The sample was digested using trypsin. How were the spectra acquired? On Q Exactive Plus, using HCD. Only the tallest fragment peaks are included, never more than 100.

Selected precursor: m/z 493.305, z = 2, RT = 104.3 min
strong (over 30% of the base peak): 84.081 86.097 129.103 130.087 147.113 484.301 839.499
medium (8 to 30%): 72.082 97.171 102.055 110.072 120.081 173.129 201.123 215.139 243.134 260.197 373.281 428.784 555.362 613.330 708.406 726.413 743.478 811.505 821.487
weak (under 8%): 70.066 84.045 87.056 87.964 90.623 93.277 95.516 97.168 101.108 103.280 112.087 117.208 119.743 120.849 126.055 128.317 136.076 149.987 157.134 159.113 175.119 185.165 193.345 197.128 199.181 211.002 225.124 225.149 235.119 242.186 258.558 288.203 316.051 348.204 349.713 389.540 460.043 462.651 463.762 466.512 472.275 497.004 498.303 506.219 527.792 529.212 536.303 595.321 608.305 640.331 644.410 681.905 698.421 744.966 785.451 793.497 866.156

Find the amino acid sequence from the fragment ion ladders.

Taking the precursor at m/z 493.305 with its charge of 2+, we get a neutral mass of 984.595 Da.

y series, reading in from the C-terminus, initial value water plus a proton (19.018):
y1 147.113: +128.095 = K
y2 260.197: +113.084 = L/I
y3 373.281: +113.084 = L/I
y5 644.410: +271.129 = perhaps D + R (order unknown)
y6 743.478: +99.068 = V
Subtracting the last y ion from MH+: 242.12 = perhaps E + L/I, or K + N (order unknown)

Beginning at a proton (1.007), read the b ions from the N-terminus:
b2 243.134: +242.127 = perhaps E + L/I, or K + N (order unknown)
b4 498.303: +255.169 = perhaps R + V (order unknown)
b5 613.330: +115.027 = D
b6 726.413: +113.083 = L/I
b7 839.499: +113.086 = L/I
Gap from the last b ion to MH+ - H2O: 128.09 = K

b 498.303 plus y 644.410 differs from the neutral mass plus two protons by 156.10 = R

So far the sequence reads {242.127}VRDLLK, with masses in place of the unread parts. Any L could be I.

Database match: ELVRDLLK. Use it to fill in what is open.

The gap of 242.127 is EL, calculated 242.127.
The peptide's calculated mass is 984.597 Da.

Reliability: 0.99
Peak labels: immonium V at 72.08; immonium E-18 at 84.05; immonium K-17 at 84.08; immonium L/I at 86.10; immonium K at 101.11; a1 at 102.06; immonium R-17 at 112.09; y1-18 at 129.10; y1-17 at 130.09; y1 at 147.11; a2 at 215.14; b2-18 at 225.12; y2-18 at 242.19; b2 at 243.13; y2 at 260.20; y3 at 373.28; y7^2 at 428.78; precursor-18^2 at 484.30; b4 at 498.30; b5-18 at 595.32; b5 at 613.33; y5 at 644.41; a6 at 698.42; b6-18 at 708.41; b6 at 726.41; y6 at 743.48; a7 at 811.51; b7-18 at 821.49; b7 at 839.50